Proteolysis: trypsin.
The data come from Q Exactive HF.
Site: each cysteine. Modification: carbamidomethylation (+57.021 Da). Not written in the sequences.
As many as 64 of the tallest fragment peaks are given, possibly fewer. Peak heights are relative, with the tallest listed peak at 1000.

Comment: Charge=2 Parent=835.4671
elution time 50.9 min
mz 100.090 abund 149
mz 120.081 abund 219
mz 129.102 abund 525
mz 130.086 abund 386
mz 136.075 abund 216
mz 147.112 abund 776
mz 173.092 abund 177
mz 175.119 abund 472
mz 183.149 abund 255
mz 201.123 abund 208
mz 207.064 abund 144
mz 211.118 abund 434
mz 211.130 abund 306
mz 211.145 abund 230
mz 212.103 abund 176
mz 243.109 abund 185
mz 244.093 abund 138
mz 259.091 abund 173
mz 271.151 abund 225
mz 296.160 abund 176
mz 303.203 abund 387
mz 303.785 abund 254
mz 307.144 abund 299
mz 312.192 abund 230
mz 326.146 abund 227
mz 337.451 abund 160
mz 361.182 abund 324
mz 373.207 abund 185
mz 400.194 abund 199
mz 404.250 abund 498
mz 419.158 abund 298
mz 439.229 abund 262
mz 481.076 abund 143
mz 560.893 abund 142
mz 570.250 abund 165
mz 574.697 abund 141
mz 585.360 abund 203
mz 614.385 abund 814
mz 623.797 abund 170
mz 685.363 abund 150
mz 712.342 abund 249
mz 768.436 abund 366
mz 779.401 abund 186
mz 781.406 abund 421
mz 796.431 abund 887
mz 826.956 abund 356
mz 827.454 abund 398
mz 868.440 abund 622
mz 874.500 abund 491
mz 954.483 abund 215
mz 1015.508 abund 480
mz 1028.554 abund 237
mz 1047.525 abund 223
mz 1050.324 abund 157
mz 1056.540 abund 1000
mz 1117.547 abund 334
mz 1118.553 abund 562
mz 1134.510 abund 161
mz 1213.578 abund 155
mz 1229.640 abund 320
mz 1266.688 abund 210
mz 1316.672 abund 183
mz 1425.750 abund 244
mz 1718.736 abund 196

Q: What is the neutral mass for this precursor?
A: A neutral mass of 1668.920 Da follows from (m/z − 1.00728) × 2.

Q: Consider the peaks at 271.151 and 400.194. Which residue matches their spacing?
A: Observed difference: 129.043. Matching residue: glutamate (E). Residue mass: 129.043.

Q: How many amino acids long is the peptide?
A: The peptide has 15 residues.

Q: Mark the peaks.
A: [(129.102, "y1-H2O"), (130.086, "y1-NH3"), (136.075, "Imm-Y"), (147.112, "y1"), (271.151, "b2"), (303.203, "y3"), (312.192, "int. PLT"), (400.194, "b3"), (404.250, "y4"), (614.385, "y6"), (768.436, "a7"), (779.401, "b7-NH3"), (796.431, "b7"), (826.956, "p-NH3^2+"), (827.454, "p-NH3^2+ iso1"), (874.500, "y8"), (1028.554, "a9"), (1056.540, "b9"), (1266.688, "b11")]

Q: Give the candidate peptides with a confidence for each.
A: NREPISVPYPLTGVK - 0.99

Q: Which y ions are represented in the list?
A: y1, y3, y4, y6 and y8.